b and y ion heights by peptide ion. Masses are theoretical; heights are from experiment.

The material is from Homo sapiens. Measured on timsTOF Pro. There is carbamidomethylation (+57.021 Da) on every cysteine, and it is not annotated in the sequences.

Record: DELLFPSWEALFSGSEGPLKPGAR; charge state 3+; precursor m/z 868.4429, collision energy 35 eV
m/z 358.1609 intensiteit 0.96 b3, m/z 400.2303 intensiteit 0.66 y4, m/z 471.2449 intensiteit 0.71 b4, m/z 528.3253 intensiteit 0.63 y5, m/z 578.3094 intensiteit 1.00 y12²⁺, m/z 618.3134 intensiteit 0.69 b5,
m/z 795.4835 intensiteit 0.52 y8, m/z 808.4255 intensiteit 0.69 y16²⁺, m/z 924.5261 intensiteit 0.81 y9, m/z 993.5076 intensiteit 0.74 y19²⁺, m/z 1067.0419 intensiteit 0.94 y20²⁺, m/z 1068.5796 intensiteit 0.70 y11,
m/z 1123.5839 intensiteit 0.45 y21²⁺, m/z 1302.6801 intensiteit 0.40 y13

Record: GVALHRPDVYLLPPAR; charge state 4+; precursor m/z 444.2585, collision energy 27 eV
m/z 228.1343 intensiteit 0.23 b3, m/z 343.2088 intensiteit 0.39 y3, m/z 423.7327 intensiteit 0.94 b8²⁺, m/z 440.2616 intensiteit 0.77 y4, m/z 473.2669 intensiteit 0.30 b9²⁺, m/z 478.2773 intensiteit 0.37 b5,
m/z 553.3456 intensiteit 0.28 y5, m/z 554.7985 intensiteit 0.51 b10²⁺, m/z 634.3784 intensiteit 0.33 b6, m/z 666.4297 intensiteit 0.17 y6, m/z 716.4090 intensiteit 0.26 b13²⁺, m/z 717.4042 intensiteit 0.17 y12²⁺,
m/z 829.4930 intensiteit 0.17 y7, m/z 846.4581 intensiteit 1.00 b8, m/z 945.5265 intensiteit 0.57 b9, m/z 1108.5898 intensiteit 0.19 b10, m/z 1221.6738 intensiteit 0.12 b11

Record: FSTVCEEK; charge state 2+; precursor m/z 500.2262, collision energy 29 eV
m/z 276.1554 intensiteit 0.44 y2, m/z 405.1980 intensiteit 0.35 y3, m/z 565.2286 intensiteit 1.00 y4, m/z 664.2971 intensiteit 0.22 y5, m/z 765.3447 intensiteit 0.30 y6, m/z 852.3768 intensiteit 0.36 y7

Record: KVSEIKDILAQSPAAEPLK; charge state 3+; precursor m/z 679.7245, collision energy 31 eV
m/z 363.2133 intensiteit 0.06 y7²⁺, m/z 486.2922 intensiteit 0.35 y4, m/z 513.8134 intensiteit 0.57 b9²⁺, m/z 549.3319 intensiteit 0.81 b10²⁺, m/z 557.3293 intensiteit 0.43 y5, m/z 613.3611 intensiteit 0.66 b11²⁺,
m/z 628.3665 intensiteit 0.40 y6, m/z 656.8772 intensiteit 0.59 b12²⁺, m/z 685.4243 intensiteit 0.48 b6, m/z 725.4192 intensiteit 1.00 y7, m/z 800.4512 intensiteit 0.14 b7, m/z 812.4512 intensiteit 0.34 y8,
m/z 840.9620 intensiteit 0.70 b16²⁺, m/z 905.5015 intensiteit 0.67 y17²⁺, m/z 913.5353 intensiteit 0.26 b8, m/z 940.5098 intensiteit 0.80 y9, m/z 955.0356 intensiteit 0.52 y18²⁺, m/z 1026.6194 intensiteit 0.58 b9,
m/z 1097.6565 intensiteit 0.43 b10, m/z 1352.7421 intensiteit 0.13 y13

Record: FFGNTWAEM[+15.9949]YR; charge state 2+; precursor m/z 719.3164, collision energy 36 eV
m/z 352.1656 intensiteit 0.95 b3, m/z 614.2603 intensiteit 0.59 y4, m/z 685.2974 intensiteit 1.00 y5, m/z 871.3767 intensiteit 0.80 y6, m/z 972.4244 intensiteit 0.89 y7, m/z 1086.4673 intensiteit 0.26 y8,
m/z 1143.4888 intensiteit 0.60 y9

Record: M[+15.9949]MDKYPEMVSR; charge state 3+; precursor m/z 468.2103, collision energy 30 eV
m/z 262.1510 intensiteit 1.00 y2, m/z 361.2194 intensiteit 0.09 y3, m/z 394.1101 intensiteit 0.55 b3, m/z 492.2599 intensiteit 0.63 y4, m/z 522.2051 intensiteit 0.40 b4, m/z 621.3025 intensiteit 0.81 y5,
m/z 685.2684 intensiteit 0.34 b5, m/z 718.3552 intensiteit 0.99 y6, m/z 881.4186 intensiteit 0.82 y7, m/z 1124.5405 intensiteit 0.32 y9

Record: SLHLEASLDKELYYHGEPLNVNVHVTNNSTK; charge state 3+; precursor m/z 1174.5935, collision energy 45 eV
m/z 338.1823 intensiteit 0.74 b3, m/z 563.2784 intensiteit 0.82 y5, m/z 580.3090 intensiteit 0.46 b5, m/z 612.3170 intensiteit 0.56 b11²⁺, m/z 664.3260 intensiteit 0.60 y6, m/z 928.9625 intensiteit 1.00 b16²⁺,
m/z 1392.7012 intensiteit 0.41 y24²⁺

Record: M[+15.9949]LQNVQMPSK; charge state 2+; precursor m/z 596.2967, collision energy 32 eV
m/z 261.1267 intensiteit 0.69 b2, m/z 331.1976 intensiteit 1.00 y3, m/z 389.1853 intensiteit 0.82 b3, m/z 462.2381 intensiteit 0.30 y4, m/z 503.2282 intensiteit 0.58 b4, m/z 590.2966 intensiteit 0.54 y5,
m/z 602.2966 intensiteit 0.51 b5, m/z 689.3651 intensiteit 0.49 y6, m/z 730.3552 intensiteit 0.70 b6, m/z 803.4080 intensiteit 0.06 y7, m/z 931.4666 intensiteit 0.54 y8, m/z 1044.5507 intensiteit 0.69 y9

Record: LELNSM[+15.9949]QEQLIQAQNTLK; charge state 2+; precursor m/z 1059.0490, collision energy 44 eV
m/z 470.2609 intensiteit 0.95 b4, m/z 475.2875 intensiteit 1.00 y4, m/z 603.3461 intensiteit 0.95 y5, m/z 674.3832 intensiteit 0.74 y6, m/z 704.3284 intensiteit 0.75 b6, m/z 802.4418 intensiteit 0.56 y7,
m/z 832.3869 intensiteit 0.76 b7, m/z 915.5258 intensiteit 0.74 y8, m/z 1028.6099 intensiteit 0.75 y9, m/z 1315.6562 intensiteit 0.23 b11

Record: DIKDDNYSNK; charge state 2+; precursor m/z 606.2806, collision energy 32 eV
m/z 348.1877 intensiteit 1.00 y3, m/z 587.2672 intensiteit 0.10 b5, m/z 701.3101 intensiteit 0.85 b6, m/z 740.3210 intensiteit 0.53 y6, m/z 855.3479 intensiteit 0.55 y7, m/z 864.3734 intensiteit 0.45 b7,
m/z 951.4054 intensiteit 0.89 b8, m/z 983.4429 intensiteit 0.55 y8, m/z 1065.4484 intensiteit 0.50 b9

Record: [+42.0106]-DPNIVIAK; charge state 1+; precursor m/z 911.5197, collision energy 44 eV
m/z 218.1499 intensiteit 0.39 y2, m/z 331.2340 intensiteit 0.48 y3, m/z 482.2245 intensiteit 1.00 b4, m/z 581.2930 intensiteit 0.62 b5, m/z 694.3770 intensiteit 0.65 b6, m/z 765.4141 intensiteit 0.07 b7

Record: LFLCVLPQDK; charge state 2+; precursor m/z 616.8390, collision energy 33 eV
m/z 374.2438 intensiteit 0.65 b3, m/z 487.2511 intensiteit 1.00 y4, m/z 600.3351 intensiteit 0.30 y5, m/z 633.3429 intensiteit 0.44 b5, m/z 699.4036 intensiteit 0.73 y6, m/z 859.4342 intensiteit 0.41 y7,
m/z 972.5183 intensiteit 0.69 y8, m/z 1119.5867 intensiteit 0.42 y9